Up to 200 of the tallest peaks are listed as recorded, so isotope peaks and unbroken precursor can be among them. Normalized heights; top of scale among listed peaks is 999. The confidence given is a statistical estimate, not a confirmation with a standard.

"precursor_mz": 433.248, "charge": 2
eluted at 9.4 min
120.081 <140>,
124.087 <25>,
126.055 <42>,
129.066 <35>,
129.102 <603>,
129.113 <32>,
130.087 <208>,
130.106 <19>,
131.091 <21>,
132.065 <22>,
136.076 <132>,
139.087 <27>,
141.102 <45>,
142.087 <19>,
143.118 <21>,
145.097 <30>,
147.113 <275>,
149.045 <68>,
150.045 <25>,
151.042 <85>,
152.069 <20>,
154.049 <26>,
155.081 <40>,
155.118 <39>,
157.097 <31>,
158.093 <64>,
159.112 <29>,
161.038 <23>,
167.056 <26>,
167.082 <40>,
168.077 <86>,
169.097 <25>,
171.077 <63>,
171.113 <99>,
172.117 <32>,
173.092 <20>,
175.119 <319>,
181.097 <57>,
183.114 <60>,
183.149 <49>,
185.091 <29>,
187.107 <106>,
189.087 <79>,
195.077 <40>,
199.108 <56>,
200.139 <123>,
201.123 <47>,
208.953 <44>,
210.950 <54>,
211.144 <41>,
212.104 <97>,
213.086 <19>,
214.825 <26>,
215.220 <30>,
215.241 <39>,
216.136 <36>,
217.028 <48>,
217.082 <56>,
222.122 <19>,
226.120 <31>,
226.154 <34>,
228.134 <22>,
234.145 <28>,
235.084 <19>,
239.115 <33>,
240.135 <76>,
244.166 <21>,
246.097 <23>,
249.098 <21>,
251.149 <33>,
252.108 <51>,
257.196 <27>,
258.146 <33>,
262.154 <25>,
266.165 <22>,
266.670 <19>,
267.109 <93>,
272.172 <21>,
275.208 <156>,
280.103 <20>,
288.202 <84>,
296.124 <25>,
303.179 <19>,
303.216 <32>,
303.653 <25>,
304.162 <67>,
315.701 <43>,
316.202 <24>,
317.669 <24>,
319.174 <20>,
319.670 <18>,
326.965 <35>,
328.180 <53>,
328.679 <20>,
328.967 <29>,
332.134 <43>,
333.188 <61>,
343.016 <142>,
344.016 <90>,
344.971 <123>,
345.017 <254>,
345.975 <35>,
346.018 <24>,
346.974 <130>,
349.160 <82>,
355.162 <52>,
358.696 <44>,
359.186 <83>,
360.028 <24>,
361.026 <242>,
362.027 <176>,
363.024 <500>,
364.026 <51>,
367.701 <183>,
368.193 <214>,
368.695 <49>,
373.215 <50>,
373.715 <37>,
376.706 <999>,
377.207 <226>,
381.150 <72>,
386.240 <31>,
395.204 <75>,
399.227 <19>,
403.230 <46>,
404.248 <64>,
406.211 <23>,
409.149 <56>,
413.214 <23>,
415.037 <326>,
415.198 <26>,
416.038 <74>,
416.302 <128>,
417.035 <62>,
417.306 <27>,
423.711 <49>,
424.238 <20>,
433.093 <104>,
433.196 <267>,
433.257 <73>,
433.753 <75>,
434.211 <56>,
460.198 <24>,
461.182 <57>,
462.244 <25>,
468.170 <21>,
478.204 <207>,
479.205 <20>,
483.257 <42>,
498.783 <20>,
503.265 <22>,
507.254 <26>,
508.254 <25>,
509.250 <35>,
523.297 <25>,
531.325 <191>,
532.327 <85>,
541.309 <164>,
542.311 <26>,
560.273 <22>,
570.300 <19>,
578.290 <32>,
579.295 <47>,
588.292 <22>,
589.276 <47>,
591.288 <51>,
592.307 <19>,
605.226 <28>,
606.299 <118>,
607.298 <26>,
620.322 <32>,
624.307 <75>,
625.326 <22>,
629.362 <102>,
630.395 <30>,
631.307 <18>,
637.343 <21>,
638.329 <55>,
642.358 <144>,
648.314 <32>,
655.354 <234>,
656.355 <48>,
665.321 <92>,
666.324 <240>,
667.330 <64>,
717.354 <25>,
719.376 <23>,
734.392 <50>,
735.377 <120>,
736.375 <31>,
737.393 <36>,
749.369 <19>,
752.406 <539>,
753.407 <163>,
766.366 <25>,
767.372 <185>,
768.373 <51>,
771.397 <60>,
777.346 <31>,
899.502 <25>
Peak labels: y6++ at 376.706, y1-H2O at 129.102, y6 at 752.406, y1 at 147.113, y5 at 655.354, y6++ isotope at 377.207, y6-NH3++ at 368.193, y1-NH3 at 130.087, internal PNHE at 478.204, y6-H2O++ at 367.701, y4 at 541.309, y6 isotope at 753.407, y2 at 275.208, y6-NH3 at 735.377, internal PNHEK at 606.299, internal PNH at 349.160, internal HEK at 395.204, internal NHE at 381.150, y3 at 404.248, y5-NH3 at 638.329, y5++ at 328.180, b5 at 591.288, y6-H2O at 734.392, y6-NH3++ isotope at 368.695, a2 at 183.149, y5 isotope at 656.355, b2 at 211.144, internal NHEK at 509.250, y6-NH3 isotope at 736.375, y3-H2O at 386.240, y2-H2O at 257.196, internal PNHEK isotope at 607.298, y4 isotope at 542.311, y4-H2O++ at 262.154, b4 at 462.244, y4-H2O at 523.297, y5-H2O at 637.343, y1-NH3 isotope at 131.091, internal PNHE isotope at 479.205, y5-H2O++ at 319.174, p-H2O++ at 424.238, y5++ isotope at 328.679, y1-H2O isotope at 130.106, y5-NH3++ at 319.670
First choice: IPNHEKK, probability 99%
Formula: C38H64N12O11
Theoretical neutral mass: 864.4818 Da
Share of listed intensity explained: 37%
Cleavages seen: 6 of 6
Stretches of unproven order: none

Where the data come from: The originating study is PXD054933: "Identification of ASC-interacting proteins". In terms of species, the sample is from Mus musculus. Immunoprecipitation-mass spectrometry with an anti-ASC antibody was used to find proteins that interact with ASC during NLRP3 inflammasome stimulation. Wild-type and Asc knockout mouse bone marrow-derived macrophages were stimulated with LPS and ATP. The knockout IP serves as the background control. Enzyme: trypsin. For these measurements the instrument was Q Exactive HF and fragmentation was done by HCD.